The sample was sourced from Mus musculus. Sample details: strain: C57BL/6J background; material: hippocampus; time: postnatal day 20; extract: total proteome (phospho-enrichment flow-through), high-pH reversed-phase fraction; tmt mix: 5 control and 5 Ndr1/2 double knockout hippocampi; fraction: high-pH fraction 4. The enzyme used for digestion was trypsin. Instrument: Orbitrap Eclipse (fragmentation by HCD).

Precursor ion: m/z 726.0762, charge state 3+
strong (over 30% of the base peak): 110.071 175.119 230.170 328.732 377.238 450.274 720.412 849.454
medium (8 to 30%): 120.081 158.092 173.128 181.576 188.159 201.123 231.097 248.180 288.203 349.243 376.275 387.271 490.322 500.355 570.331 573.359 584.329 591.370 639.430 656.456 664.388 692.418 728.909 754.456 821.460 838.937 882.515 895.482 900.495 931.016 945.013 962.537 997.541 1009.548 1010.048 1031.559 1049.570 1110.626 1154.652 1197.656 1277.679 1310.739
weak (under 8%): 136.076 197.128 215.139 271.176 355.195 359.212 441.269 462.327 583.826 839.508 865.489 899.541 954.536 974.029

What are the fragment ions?
175.119 = y1, 288.203 = y2, 387.271 = y3, 500.355 = y4, 656.456 = y5, 328.732 = y5++, 899.541 = y7, 450.274 = y7++, 664.388 = y11++, 728.909 = y12++, 900.495 = y15++, 377.238 = b1, 490.322 = b2, 591.370 = b3, 720.412 = b4, 849.454 = b5, 962.537 = b6, 1049.570 = b7, 1277.679 = b9, 838.937 = b12++, 895.482 = b13++, 945.013 = b14++, 158.092 = y1-NH3, 271.176 = y2-NH3, 639.430 = y5-NH3, 754.456 = y6-NH3, 882.515 = y7-NH3, 441.269 = y7-H2O++, 997.541 = y8-NH3, 1110.626 = y9-NH3, 1197.656 = y10-NH3, 1310.739 = y11-NH3, 573.359 = b3-H2O, 1031.559 = b7-H2O, 349.243 = a1, 462.327 = a2, 692.418 = a4, 821.460 = a5, 173.128 = internal-LS-CO, 197.128 = internal-LT-H2O, 201.123 = internal-LS, 215.139 = internal-LT, 231.097 = internal-TE, 120.081 = Imm-F, 230.170 = intact tag

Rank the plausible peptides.
[+229.1629]-FLTEELSLDQDRIVIR
How sure: 99%
Not ruled out: -

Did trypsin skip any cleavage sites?
The peptide has 1, after R12.

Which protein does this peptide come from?
D-dopachrome decarboxylase (Ddt, O35215), residues 84 to 99 (other genes whose proteins hold it: 1).